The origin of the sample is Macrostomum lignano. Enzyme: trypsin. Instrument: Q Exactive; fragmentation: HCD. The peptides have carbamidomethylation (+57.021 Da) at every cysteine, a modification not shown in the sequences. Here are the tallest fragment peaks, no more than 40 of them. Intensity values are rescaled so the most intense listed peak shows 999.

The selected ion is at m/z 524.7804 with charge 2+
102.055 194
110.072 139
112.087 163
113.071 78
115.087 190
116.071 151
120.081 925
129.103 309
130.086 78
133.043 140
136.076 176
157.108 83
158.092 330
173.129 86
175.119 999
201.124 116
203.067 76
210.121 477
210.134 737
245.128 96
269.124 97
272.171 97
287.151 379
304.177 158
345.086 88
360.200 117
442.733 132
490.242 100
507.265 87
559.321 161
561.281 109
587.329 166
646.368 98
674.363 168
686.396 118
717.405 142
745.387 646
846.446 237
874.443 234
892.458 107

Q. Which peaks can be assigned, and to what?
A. 102.055 is immonium E, 112.087 is immonium R-NH3, 120.081 is immonium F, 157.108 is y1-H2O+, 158.092 is y1-NH3+, 175.119 is y1+, 287.151 is b2-NH3+, 304.177 is b2+, 442.733 is y8-NH3++, 490.242 is b4+, 559.321 is y5+, 561.281 is b5+, 646.368 is a6+, 674.363 is b6+, 846.446 is a8+, 874.443 is b8+

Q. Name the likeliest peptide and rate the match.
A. FRGEALAER
How sure: almost certain

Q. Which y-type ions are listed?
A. y1 and y5.

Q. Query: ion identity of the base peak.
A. The ion y1+ accounts for m/z 175.119: the last residue (R), charge 1+.